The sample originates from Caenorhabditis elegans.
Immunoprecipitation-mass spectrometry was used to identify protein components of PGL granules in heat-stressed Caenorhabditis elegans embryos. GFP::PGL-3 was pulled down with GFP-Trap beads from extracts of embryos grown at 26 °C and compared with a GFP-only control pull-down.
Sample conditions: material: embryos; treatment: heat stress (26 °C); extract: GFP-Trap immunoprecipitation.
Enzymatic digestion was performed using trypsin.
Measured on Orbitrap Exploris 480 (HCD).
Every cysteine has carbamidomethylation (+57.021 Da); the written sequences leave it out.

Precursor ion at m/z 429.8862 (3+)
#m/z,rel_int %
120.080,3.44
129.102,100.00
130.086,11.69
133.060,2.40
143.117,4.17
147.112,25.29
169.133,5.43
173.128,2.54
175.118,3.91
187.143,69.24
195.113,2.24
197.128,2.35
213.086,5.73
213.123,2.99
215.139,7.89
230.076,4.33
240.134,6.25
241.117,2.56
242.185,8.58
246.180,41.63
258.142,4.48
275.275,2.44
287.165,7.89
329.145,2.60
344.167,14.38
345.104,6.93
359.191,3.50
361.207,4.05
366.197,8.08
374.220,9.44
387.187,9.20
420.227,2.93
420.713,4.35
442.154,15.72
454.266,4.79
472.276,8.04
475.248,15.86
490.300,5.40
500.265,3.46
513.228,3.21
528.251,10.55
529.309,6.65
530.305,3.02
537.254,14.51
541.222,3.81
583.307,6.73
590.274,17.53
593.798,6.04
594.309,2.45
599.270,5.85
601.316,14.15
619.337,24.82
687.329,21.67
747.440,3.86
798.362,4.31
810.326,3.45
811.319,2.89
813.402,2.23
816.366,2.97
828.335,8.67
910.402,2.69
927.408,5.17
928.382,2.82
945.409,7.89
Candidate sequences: {"TLKEEPDNDVK": "99%"}
Modifications: none; Formula: C54H90N14O22; Error: +1.1 ppm; Bond coverage: 10 of 10; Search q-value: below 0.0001; Order taken from the database: none
Peaks accounted for: 147.11 y1, 246.18 y2, 361.21 y3, 475.25 y4, 590.27 y5, 687.33 y6, 344.17 y6^2+, 816.37 y7, 945.41 y8, 537.25 y9^2+, 593.80 y10^2+, 215.14 b2, 472.28 b4, 601.32 b5, 813.40 b7, 129.10 y1-18, 130.09 y1-17, 798.36 y7-18, 927.41 y8-18, 928.38 y8-17, 528.25 y9-18^2+, 197.13 b2-18, 454.27 b4-18, 583.31 b5-18, 910.40 b8-17, 513.23 b9-17^2+, 187.14 a2, 213.09 PD internal, 230.08 DN internal, 240.13 KE-18 internal, 242.19 LK internal, 258.14 KE internal, 329.15 NDV internal, 345.10 DND internal, 387.19 KEE internal, 442.15 PDND internal, 500.27 LKEE internal, 541.22 PDNDV internal